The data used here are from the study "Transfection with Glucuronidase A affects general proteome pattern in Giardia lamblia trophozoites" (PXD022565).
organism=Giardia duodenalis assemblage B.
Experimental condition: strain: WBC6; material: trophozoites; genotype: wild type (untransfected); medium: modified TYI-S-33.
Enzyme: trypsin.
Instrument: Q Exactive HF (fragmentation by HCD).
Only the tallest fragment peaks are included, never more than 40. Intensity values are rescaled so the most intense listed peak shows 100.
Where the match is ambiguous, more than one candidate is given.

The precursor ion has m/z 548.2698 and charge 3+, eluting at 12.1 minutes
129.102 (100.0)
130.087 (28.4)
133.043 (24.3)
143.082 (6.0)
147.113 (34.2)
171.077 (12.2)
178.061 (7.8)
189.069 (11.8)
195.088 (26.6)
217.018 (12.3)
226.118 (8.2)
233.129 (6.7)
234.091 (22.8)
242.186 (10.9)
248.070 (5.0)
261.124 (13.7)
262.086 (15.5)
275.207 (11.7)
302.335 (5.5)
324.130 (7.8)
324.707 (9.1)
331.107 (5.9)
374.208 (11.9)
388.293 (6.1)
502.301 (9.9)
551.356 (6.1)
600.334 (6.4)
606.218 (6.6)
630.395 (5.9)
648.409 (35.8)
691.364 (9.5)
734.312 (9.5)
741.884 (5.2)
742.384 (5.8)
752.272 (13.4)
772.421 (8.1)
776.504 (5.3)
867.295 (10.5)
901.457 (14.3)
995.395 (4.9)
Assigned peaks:
* 129.10 = y1-H2O
* 648.41 = y5
* 147.11 = y1
* 130.09 = y1-NH3
* 133.04 = a1
* 234.09 = a2
* 262.09 = b2
* 261.12 = PY internal
* 752.27 = b6
* 374.21 = PYL internal
* 275.21 = y2
* 242.19 = LK internal
* 867.30 = b7
* 502.30 = KPYL internal
* 691.36 = y11^2
* 324.71 = y5^2
* 233.13 = PY-CO internal
* 551.36 = y4
* 388.29 = y3
* 331.11 = b3-H2O
* 742.38 = y12^2 iso1
* 776.50 = y6
* 741.88 = y12^2
* 248.07 = SC(+57.02) internal
* 995.40 = b8
Candidate peptides:
1. C(+57.02)TSC(+57.02)KDDKPYLKK 99%
Elemental formula: C69H115N19O23S2; Monoisotopic mass: 1641.7855 Da; Precursor mass error: +1.3 ppm; Cleavages seen: 9 of 12; Stretches of unproven order: S3-D6